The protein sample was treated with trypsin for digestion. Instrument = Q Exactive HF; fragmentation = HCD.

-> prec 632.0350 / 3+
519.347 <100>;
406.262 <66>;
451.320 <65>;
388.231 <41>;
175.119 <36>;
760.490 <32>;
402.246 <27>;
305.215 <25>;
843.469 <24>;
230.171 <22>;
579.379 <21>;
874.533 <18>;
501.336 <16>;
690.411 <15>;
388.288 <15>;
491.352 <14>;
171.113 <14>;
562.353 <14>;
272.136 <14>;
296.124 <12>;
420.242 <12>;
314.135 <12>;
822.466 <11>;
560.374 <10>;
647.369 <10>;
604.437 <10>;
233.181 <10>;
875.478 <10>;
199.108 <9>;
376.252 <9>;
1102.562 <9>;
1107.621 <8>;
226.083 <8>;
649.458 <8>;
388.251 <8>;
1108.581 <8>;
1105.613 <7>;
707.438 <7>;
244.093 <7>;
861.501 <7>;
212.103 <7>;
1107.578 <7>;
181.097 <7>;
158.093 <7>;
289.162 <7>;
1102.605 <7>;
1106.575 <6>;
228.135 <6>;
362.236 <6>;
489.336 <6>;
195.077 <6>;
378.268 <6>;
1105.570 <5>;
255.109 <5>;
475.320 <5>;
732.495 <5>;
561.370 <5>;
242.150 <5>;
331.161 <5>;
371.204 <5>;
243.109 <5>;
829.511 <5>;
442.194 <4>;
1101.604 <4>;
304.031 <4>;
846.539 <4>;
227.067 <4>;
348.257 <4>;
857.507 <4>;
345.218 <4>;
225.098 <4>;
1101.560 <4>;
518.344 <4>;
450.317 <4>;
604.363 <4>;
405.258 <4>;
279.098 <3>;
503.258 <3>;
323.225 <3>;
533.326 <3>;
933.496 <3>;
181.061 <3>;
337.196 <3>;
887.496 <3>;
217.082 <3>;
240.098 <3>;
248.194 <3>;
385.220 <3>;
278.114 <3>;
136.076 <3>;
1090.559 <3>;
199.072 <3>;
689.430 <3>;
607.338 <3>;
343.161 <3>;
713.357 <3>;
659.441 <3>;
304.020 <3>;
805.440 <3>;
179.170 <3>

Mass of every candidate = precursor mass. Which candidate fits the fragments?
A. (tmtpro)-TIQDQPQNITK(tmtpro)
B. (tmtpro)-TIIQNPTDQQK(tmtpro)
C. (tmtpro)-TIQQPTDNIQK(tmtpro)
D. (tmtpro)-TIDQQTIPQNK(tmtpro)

Which one? B, (tmtpro)-TIIQNPTDQQK(tmtpro).

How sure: very high
Ion assignments: 451.320 y1 +K(tmtpro), 579.379 y2 +Q, 707.438 y3 +Q, 822.466 y4 +D, 406.262 b1 +(tmtpro)-T, 519.347 b2 +I, 760.490 b4 +IQ, 874.533 b5 +N, 561.370 y2-H2O, 562.353 y2-NH3, 689.430 y3-H2O, 690.411 y3-NH3, 805.440 y4-NH3, 501.336 b2-H2O, 857.507 b5-NH3, 378.268 a1, 491.352 a2, 604.437 a3, 732.495 a4, 846.539 a5, 296.124 int(PTD-H2O), 314.135 int(PTD), 442.194 int(PTDQ), 305.215 cleaved tag
Probably co-isolated: (tmtpro)-ALAVSDLNR (2+, m/z 631.87): 175.119 y1, 289.162 y2, 402.246 y3, 489.336 b2, 560.374 b3, 659.441 b4, 861.501 b6, 887.496 y8